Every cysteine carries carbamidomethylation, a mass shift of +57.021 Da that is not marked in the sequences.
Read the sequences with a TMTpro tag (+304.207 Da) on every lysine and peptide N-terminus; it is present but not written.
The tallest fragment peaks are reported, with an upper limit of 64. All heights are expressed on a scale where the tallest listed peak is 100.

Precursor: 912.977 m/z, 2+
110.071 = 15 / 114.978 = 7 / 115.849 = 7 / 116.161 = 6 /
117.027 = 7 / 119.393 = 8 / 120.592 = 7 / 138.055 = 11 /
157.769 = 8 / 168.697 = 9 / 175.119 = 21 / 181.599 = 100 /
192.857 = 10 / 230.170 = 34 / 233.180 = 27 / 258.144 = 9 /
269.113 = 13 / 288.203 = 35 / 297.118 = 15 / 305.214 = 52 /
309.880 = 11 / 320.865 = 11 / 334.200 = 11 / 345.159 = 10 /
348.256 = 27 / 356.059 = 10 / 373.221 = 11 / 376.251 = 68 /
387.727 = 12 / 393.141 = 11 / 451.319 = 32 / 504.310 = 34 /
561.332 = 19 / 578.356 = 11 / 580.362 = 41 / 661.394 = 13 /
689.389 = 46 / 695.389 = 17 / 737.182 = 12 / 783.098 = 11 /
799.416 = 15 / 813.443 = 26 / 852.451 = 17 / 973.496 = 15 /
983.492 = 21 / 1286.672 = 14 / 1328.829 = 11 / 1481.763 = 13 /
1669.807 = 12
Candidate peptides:
- AQGQYMFDEK (prob. 99%)
Modifications: only the fixed ones | Monoisotopic mass: 1823.9373 Da | Bond coverage: 9 of 9 | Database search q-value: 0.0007 | Protein match: Ethanolamine-phosphate phospho-lyase (Etnppl, Q8BWU8) | Position in protein: 36-45 | Taxon: Mus musculus | Residues the ladder does not order: none
Peak assignments:
m/z 305.214: cleaved tag
m/z 348.256: a1
m/z 376.251: b1
m/z 451.319: y1
m/z 504.310: b2
m/z 561.332: b3
m/z 580.362: y2
m/z 661.394: a4
m/z 689.389: b4
m/z 695.389: y3
m/z 852.451: b5
m/z 973.496: y5
m/z 983.492: b6

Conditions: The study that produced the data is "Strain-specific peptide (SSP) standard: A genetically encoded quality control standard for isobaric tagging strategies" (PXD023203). Origin (species): Mus musculus. Recorded for this sample: material: liver; mixed channels: liver from 8 mouse strains (129S1/SvImJ, A/J, C57BL/6J, CAST/EiJ, NOD/ShiLtJ, NZO/HlLtJ, PWK/PhJ, WSB/EiJ). Digestion protease: trypsin. Precursors were fragmented using HCD; instrument: Orbitrap Eclipse.